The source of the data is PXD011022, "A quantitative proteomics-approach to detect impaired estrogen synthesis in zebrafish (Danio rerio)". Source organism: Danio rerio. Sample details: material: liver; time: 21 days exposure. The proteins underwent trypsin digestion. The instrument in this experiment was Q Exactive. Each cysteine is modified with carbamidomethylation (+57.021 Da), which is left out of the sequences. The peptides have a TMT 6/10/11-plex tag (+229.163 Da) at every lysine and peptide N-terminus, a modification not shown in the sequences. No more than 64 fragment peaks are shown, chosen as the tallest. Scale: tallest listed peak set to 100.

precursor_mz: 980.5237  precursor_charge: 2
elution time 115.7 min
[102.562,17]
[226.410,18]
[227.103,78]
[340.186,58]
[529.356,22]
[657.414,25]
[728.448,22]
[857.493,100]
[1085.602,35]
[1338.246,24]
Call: TVVQAEIDAAPELIDF
Est. probability: 0.90
Formula: C86[13C]4H143N18[15N]O29
Monoisotopic mass: 1959.0404 Da
Explained intensity: 85%
Species: Danio rerio
Neutral mass: 1959.033 Da
Specificity: one end was not made by the enzyme
Residues the ladder does not order: T1-V3, I7-D8, A9-F16
Interpreted peaks: 227.103 -> internal-PE | 340.186 -> internal-PEL | 529.356 -> b3 | 657.414 -> b4 | 728.448 -> b5 | 857.493 -> b6 | 1085.602 -> b8